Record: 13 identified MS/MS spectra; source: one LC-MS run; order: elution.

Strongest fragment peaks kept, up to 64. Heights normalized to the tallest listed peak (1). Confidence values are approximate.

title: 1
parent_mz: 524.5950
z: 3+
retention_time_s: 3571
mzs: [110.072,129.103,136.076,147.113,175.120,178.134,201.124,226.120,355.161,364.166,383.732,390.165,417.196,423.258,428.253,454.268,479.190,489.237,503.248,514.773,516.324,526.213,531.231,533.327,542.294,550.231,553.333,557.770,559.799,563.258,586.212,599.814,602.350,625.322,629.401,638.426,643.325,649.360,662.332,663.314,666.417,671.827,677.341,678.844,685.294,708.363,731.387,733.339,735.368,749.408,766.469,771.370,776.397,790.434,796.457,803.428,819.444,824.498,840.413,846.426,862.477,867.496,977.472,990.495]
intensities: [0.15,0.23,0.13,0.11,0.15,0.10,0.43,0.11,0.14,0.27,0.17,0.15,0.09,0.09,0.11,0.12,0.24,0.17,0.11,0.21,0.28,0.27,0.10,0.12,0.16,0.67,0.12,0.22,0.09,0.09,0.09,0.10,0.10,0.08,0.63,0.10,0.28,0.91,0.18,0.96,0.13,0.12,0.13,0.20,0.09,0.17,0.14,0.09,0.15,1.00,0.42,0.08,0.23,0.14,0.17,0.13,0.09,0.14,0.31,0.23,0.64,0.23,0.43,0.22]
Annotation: 110.072 (immonium H), 175.120 (y1), 383.732 (y6++), 516.324 (y4), 542.294 (y9++), 586.212 (b6-H2O), 599.814 (y10++), 629.401 (y5), 643.325 (y11++), 678.844 (y12++), 766.469 (y6), 867.496 (y7)
First choice: QSASDDTTHLELVR
Confidence in the match: 99%
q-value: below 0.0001
Likely interfering peptide: DKPLKDVIIADC(+57.02)GK (3+), giving 147.113 (y1), 364.166 (y3), 454.268 (b4), 550.231 (y5), 663.314 (y6), 776.397 (y7), 796.457 (b7), 990.495 (y9)

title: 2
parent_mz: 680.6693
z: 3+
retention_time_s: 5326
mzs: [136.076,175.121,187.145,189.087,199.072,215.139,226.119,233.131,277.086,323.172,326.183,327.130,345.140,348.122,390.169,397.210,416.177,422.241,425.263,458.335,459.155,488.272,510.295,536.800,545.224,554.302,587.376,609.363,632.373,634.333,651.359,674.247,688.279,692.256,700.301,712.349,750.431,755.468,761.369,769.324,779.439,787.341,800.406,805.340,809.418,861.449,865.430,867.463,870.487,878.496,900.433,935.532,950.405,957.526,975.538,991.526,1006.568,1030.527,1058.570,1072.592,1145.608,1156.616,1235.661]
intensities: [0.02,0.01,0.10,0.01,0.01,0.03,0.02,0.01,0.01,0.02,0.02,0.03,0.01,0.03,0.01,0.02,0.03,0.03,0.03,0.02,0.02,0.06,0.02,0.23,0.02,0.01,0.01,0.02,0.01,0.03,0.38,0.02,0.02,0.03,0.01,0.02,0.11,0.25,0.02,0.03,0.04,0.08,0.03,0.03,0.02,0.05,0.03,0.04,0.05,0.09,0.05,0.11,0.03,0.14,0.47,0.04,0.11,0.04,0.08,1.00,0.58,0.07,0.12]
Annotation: 136.076 (immonium Y), 175.121 (y1), 189.087 (a2), 199.072 (b2-H2O), 226.119 (internal-PQ), 277.086 (internal-EM(+15.99)), 323.172 (internal-PPQ), 326.183 (y5++), 327.130 (b3-H2O), 345.140 (b3), 348.122 (internal-AEM(+15.99)), 390.169 (internal-EM(+15.99)I), 416.177 (b4), 422.241 (internal-PPQV), 425.263 (y3), 488.272 (y8++), 536.800 (y9++), 545.224 (b5), 554.302 (y4), 634.333 (y5-NH3), 651.359 (y5), 674.247 (b6-H2O), 692.256 (b6), 750.431 (y6), 787.341 (b7-H2O), 805.340 (b7), 861.449 (y7-NH3), 878.496 (y7), 950.405 (b8-H2O), 957.526 (y8-H2O), 975.538 (y8), 1072.592 (y9), 1235.661 (y10)
First choice: DTQAEM(+15.99)IYPPQVPEHLR
Confidence in the match: 99%
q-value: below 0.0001

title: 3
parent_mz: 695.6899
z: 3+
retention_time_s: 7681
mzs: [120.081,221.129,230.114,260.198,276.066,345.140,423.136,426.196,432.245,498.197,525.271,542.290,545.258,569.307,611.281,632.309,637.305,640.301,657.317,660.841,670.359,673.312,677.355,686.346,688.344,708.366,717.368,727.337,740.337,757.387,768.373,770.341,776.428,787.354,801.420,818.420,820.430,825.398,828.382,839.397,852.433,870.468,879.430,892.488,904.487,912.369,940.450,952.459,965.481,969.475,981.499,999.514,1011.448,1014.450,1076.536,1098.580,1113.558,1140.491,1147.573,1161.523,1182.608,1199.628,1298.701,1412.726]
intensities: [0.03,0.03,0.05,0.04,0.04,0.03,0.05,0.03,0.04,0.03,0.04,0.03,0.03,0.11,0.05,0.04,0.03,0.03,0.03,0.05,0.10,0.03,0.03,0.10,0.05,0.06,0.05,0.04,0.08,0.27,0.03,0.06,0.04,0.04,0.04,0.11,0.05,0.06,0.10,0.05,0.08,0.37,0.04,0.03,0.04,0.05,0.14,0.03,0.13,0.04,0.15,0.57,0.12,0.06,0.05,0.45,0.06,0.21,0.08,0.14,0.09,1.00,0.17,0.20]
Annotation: 230.114 (b2), 260.198 (y2), 345.140 (b3), 432.245 (y4), 545.258 (b5), 569.307 (y5), 670.359 (y6), 673.312 (b6), 757.387 (y7), 770.341 (b7-NH3), 787.354 (b7), 870.468 (y8), 969.475 (b9-H2O), 981.499 (y9-H2O), 999.514 (y9), 1098.580 (y10), 1182.608 (y11-NH3), 1199.628 (y11), 1298.701 (y12), 1412.726 (y13)
First choice: TQDSLQNVTVELSTHGDLK
Confidence in the match: 99%
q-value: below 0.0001
Likely interfering peptide: C(+57.02)DFFTWQQAGK (2+), giving 276.066 (b2), 423.136 (b3), 717.368 (y6), 818.420 (y7), 965.481 (y8)

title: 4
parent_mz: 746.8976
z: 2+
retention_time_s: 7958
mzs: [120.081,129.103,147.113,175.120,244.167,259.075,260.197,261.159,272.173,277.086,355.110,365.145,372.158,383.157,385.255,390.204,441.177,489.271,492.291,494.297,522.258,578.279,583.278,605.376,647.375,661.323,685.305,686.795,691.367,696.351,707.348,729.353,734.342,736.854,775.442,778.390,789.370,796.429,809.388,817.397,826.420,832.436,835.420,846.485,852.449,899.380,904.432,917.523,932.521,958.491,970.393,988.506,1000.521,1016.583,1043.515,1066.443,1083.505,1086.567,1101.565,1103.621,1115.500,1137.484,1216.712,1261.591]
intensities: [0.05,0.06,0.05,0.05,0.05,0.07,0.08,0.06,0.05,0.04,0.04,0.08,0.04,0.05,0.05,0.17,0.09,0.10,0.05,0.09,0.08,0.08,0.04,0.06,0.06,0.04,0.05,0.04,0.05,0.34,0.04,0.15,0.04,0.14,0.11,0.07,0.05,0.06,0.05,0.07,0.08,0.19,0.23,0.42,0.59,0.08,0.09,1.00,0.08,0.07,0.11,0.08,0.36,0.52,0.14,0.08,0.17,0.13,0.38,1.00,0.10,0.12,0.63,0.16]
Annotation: 175.120 (y1), 259.075 (b2-H2O), 272.173 (y2), 277.086 (b2), 372.158 (b3-H2O), 385.255 (y3), 775.442 (y6), 846.485 (y7), 917.523 (y8), 1016.583 (y9), 1103.621 (y10), 1216.712 (y11)
First choice: EM(+15.99)LSVAAQYVLPR
Confidence in the match: 99%
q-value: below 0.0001

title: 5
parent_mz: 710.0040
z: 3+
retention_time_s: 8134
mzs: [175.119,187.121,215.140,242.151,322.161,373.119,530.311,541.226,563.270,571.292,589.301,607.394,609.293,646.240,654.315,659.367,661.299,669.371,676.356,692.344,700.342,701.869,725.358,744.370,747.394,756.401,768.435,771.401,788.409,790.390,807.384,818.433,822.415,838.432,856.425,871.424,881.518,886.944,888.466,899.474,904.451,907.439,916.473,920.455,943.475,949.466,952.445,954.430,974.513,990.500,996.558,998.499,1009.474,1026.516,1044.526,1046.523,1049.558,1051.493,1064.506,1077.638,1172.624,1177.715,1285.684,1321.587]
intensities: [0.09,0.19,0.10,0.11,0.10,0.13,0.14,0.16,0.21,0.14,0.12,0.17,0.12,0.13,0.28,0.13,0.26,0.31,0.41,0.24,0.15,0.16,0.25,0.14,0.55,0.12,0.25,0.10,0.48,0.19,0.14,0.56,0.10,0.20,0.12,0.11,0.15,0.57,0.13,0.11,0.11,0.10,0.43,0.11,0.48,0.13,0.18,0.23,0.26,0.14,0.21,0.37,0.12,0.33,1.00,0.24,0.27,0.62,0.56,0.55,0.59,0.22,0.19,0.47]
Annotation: 373.119 (internal-PC(+57.02)D), 563.270 (y5), 589.301 (b6-H2O), 646.240 (internal-PC(+57.02)DMAA), 661.299 (y12++), 676.356 (y6), 747.394 (y7), 818.433 (y8), 949.466 (y9), 1064.506 (b10), 1321.587 (y12)
First choice: SVVGYTVTPC(+57.02)DMAAIDETAK
Confidence in the match: 90%
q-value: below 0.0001

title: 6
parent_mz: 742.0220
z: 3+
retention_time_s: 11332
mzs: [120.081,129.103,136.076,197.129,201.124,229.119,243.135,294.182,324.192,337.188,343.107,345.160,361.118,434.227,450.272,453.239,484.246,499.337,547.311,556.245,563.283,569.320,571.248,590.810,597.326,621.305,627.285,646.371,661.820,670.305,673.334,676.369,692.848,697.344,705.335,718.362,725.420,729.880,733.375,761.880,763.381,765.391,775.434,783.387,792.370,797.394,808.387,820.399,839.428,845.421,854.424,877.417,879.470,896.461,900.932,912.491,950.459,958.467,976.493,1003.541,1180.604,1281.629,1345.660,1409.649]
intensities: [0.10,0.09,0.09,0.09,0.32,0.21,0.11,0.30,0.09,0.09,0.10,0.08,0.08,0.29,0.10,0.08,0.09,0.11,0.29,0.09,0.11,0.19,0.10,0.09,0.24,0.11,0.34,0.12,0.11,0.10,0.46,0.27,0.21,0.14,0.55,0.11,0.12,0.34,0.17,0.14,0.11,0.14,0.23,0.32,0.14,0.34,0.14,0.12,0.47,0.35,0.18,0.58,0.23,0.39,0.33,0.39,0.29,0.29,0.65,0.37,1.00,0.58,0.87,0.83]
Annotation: 120.081 (immonium F), 129.103 (y1-H2O), 201.124 (a2), 229.119 (b2), 294.182 (y2), 324.192 (b3-H2O), 343.107 (internal-EC(+57.02)A-H2O), 345.160 (internal-C(+57.02)AI), 361.118 (internal-EC(+57.02)A), 453.239 (b4-H2O), 556.245 (y4), 563.283 (y5-CH4SO), 627.285 (y5), 661.820 (y11++), 673.334 (y12-CH4SO++), 676.369 (y6-CH4SO), 705.335 (y12++), 729.880 (y13-CH4SO++), 761.880 (y13++), 765.391 (y14-CH4SO++), 775.434 (y7-CH4SO), 797.394 (y14++), 839.428 (y7), 877.417 (y15++), 912.491 (y8-CH4SO), 958.467 (y8-H2O), 976.493 (y8), 1345.660 (y12-CH4SO), 1409.649 (y12)
First choice: EVIEC(+57.02)AISAM(+15.99)QHVLAM(+15.99)DFK
Confidence in the match: 99%
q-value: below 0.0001

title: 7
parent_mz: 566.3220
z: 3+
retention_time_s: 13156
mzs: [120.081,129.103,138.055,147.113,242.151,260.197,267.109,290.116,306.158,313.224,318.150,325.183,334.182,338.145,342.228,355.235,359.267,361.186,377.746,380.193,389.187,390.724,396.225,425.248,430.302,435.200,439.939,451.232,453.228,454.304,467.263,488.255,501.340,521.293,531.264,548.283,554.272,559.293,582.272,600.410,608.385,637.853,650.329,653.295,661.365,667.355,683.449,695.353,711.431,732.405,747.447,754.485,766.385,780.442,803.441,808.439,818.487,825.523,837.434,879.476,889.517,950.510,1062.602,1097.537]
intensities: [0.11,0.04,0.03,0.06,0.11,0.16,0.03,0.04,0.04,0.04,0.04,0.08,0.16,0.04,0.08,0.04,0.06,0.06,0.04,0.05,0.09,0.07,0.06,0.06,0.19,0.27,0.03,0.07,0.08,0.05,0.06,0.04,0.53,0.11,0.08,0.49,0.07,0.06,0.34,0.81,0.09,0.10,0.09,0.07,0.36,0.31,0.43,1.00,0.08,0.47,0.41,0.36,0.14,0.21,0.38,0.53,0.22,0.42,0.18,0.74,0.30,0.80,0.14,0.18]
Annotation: 120.081 (immonium F), 129.103 (y1-H2O), 147.113 (y1), 242.151 (internal-VAA), 260.197 (y2), 267.109 (internal-HE), 290.116 (internal-AAM(+15.99)), 306.158 (internal-PAH), 318.150 (internal-AM(+15.99)V), 338.145 (internal-AHE), 355.235 (internal-AAVL), 359.267 (y3), 389.187 (internal-AAM(+15.99)V), 430.302 (y4), 435.200 (internal-PAHE), 453.228 (b4), 501.340 (y5), 554.272 (a5), 582.272 (b5), 600.410 (y6), 667.355 (a6), 683.449 (y7-CH4SO), 695.353 (b6), 747.447 (y7), 754.485 (y8-CH4SO), 780.442 (a7), 808.439 (b7), 818.487 (y8), 825.523 (y9-CH4SO), 879.476 (b8), 889.517 (y9), 950.510 (b9), 1097.537 (b10)
First choice: FPAHELIAAM(+15.99)VAAVLK
Confidence in the match: 99%
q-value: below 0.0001
Likely interfering peptide: ELHAPLTVVADGLFSK (3+), giving 380.193 (b3), 451.232 (b4), 548.283 (b5), 661.365 (b6)

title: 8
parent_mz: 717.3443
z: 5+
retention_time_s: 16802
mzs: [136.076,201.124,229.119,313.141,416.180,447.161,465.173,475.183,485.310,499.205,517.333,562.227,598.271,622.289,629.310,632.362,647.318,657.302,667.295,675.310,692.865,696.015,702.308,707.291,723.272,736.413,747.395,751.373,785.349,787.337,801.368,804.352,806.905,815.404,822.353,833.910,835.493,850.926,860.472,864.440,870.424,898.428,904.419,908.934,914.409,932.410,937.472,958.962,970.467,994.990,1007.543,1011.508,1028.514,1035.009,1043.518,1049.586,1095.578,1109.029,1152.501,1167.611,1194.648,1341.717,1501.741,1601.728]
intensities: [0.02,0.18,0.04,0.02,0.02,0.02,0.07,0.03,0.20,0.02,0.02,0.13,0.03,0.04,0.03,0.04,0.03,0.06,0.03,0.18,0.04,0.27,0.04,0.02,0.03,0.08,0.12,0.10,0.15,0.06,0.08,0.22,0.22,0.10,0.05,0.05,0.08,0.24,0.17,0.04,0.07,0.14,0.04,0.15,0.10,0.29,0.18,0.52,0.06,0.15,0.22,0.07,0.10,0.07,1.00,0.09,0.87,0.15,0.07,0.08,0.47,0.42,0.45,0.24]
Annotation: 136.076 (immonium Y), 447.161 (b4-H2O), 465.173 (b4), 475.183 (internal-PDFD), 485.310 (y4), 562.227 (b5), 647.318 (a6), 657.302 (b6-H2O), 667.295 (internal-PDDPLE), 675.310 (b6), 692.865 (y11++), 696.015 (y17+++), 702.308 (internal-PDFDNL), 804.352 (b7), 904.419 (a8), 914.409 (b8-H2O), 932.410 (b8), 937.472 (y15++), 994.990 (y16++), 1028.514 (y8), 1035.009 (y17-NH3++), 1043.518 (y17++), 1109.029 (y18++), 1152.501 (b10)
First choice: HPDDPLEQYGLTMPDFDNLLDKYQHDPQIK
Confidence in the match: 90%
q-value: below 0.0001

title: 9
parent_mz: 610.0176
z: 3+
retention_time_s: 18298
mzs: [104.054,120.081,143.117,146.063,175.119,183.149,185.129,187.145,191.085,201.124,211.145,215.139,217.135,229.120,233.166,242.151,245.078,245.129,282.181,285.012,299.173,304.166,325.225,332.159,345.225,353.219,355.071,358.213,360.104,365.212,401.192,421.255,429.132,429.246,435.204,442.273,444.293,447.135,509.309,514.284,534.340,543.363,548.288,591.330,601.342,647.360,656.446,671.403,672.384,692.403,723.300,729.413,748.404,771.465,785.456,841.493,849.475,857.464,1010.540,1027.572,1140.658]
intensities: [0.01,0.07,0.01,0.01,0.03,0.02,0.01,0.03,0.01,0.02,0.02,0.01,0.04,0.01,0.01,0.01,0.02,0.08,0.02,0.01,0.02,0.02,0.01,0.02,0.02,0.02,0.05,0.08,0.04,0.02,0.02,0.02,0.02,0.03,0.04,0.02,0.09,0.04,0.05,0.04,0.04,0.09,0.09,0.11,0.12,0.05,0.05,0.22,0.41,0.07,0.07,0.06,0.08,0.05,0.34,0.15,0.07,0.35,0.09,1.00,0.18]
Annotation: 120.081 (immonium F), 175.119 (y1), 183.149 (internal-PI-CO), 185.129 (internal-LA), 211.145 (internal-PI), 217.135 (internal-FP-CO), 245.129 (internal-FP), 299.173 (internal-LAN), 358.213 (internal-FPI), 591.330 (y11-H2O++), 601.342 (y5), 672.384 (y6), 785.456 (y7), 1027.572 (y9)
First choice: TGFPILATEILANNVVR
Confidence in the match: 85%
Also possible: something else [15%]
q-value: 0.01
Likely interfering peptide: MSDEDLLGIADHLVFR (3+), giving 421.255 (y3), 534.340 (y4), 671.403 (y5), 857.464 (y7), 1140.658 (y10)

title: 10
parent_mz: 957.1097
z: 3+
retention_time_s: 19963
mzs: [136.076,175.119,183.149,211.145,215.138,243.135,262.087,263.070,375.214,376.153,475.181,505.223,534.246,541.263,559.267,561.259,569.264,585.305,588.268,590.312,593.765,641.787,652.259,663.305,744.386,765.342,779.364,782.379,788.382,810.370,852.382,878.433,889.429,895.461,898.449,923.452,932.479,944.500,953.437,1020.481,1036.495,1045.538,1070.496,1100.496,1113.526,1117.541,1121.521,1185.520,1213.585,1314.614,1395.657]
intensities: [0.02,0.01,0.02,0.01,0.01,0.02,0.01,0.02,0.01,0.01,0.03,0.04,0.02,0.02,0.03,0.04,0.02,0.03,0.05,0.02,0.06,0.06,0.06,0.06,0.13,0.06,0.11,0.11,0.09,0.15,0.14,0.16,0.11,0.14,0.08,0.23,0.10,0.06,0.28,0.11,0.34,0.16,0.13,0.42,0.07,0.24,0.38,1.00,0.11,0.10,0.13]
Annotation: 183.149 (internal-PI-CO), 211.145 (internal-PI), 215.138 (internal-TL), 262.087 (internal-C(+57.02)T), 263.070 (internal-M(+15.99)D), 375.214 (b3), 376.153 (internal-IM(+15.99)D), 505.223 (y4), 585.305 (internal-PIC(+57.02)TL), 588.268 (y5-CH4SO), 641.787 (b10++), 652.259 (y5), 663.305 (b5), 765.342 (y6), 782.379 (a6), 788.382 (y7-CH4SO), 810.370 (b6), 852.382 (y7), 889.429 (y8-CH4SO), 895.461 (a7), 923.452 (b7), 953.437 (y8), 1036.495 (y9-CH4SO), 1070.496 (b8), 1100.496 (y9), 1121.521 (b9-CH4SO), 1185.520 (b9), 1213.585 (y10), 1314.614 (y11), 1395.657 (b11)
First choice: RAFC(+57.02)QFIM(+15.99)DPIC(+57.02)TLFTSIM(+15.99)NDEK
Confidence in the match: 99%
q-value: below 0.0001

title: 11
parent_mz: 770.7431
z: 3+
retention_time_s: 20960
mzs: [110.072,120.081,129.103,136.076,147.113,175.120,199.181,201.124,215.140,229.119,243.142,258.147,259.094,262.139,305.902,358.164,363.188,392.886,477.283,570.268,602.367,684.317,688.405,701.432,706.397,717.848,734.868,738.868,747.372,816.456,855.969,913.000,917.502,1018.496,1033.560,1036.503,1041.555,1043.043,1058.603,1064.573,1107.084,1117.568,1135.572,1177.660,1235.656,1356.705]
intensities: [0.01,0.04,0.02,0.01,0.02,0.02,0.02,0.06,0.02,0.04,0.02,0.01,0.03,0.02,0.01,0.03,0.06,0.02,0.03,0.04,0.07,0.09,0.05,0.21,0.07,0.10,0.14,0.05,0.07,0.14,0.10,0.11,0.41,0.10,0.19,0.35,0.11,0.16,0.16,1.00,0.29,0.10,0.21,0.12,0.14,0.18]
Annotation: 110.072 (immonium H), 129.103 (y1-H2O), 147.113 (y1), 201.124 (a2), 229.119 (b2), 262.139 (y2), 358.164 (b3), 363.188 (y3), 684.317 (b11++), 855.969 (y14++), 1041.555 (y17++), 1058.603 (y9), 1177.660 (y10-H2O)
First choice: VEEELNKIC(+57.02)HDILQLLTDK
Confidence in the match: 90%
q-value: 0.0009
Likely interfering peptide: ENILHVSENVIFTDVNSILR (3+), giving 175.120 (y1), 602.367 (y5), 701.432 (y6), 816.456 (y7), 917.502 (y8), 1036.503 (b9), 1064.573 (y9), 1135.572 (b10)

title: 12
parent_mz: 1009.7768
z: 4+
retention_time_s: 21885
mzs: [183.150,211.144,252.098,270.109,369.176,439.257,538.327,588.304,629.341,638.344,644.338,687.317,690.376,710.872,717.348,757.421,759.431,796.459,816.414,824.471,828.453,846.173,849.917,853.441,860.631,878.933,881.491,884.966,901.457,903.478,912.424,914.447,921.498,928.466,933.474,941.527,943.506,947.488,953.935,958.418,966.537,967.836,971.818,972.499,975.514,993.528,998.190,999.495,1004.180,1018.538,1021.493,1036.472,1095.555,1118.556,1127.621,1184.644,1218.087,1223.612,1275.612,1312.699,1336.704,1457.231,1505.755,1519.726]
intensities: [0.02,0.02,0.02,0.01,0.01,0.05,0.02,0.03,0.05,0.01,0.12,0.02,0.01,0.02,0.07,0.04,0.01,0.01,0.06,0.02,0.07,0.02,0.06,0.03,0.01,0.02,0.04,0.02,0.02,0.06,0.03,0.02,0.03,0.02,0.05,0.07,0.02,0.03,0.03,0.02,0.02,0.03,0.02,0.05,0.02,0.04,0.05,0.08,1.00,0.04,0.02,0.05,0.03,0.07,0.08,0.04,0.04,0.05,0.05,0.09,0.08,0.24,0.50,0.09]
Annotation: 183.150 (internal-PL-CO), 211.144 (internal-PL), 439.257 (internal-PLVE), 538.327 (internal-PLVEV), 588.304 (b5), 644.338 (y5), 717.348 (b6), 757.421 (y6), 816.414 (b7), 828.453 (y7), 971.818 (y25+++), 1004.180 (y26+++), 1127.621 (y9), 1184.644 (y10), 1312.699 (y12), 1457.231 (y25++), 1505.755 (y26++)
First choice: YDPLVEVPLPPGIVIWTQHQYYDGAGWLALPDREK
Confidence in the match: 90%
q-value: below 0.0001

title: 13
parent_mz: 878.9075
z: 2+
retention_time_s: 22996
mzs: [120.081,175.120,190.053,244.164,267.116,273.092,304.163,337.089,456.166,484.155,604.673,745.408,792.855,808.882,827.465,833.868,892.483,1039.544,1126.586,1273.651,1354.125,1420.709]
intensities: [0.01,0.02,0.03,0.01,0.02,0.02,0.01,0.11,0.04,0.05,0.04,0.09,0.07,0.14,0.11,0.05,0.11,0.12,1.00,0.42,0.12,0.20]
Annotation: 120.081 (immonium F), 175.120 (y1), 190.053 (b1), 273.092 (b2-CH4SO), 304.163 (y2), 337.089 (b2), 456.166 (a3), 484.155 (b3), 745.408 (y6), 892.483 (y7), 1039.544 (y8), 1126.586 (y9), 1273.651 (y10), 1420.709 (y11)
First choice: (+42.01)-M(+15.99)M(+15.99)FFSFFQTLVER
Confidence in the match: 99%
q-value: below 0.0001

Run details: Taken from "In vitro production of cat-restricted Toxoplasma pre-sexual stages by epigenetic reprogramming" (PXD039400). Species listed for the study: Homo sapiens and Toxoplasma gondii RH. Sample conditions: strain: RH AP2XII-1 mAID / AP2XI-2 mAID; material: infected human foreskin fibroblast cells; genotype: AP2XII-1 and AP2XI-2 conditional double knockdown (auxin-inducible degron); treatment: indole-3-acetic acid (AP2 depletion); time: 48 h; medium: DMEM with 10% fetal bovine serum. Protease for the digest: trypsin. Instrument of acquisition: Q Exactive HF.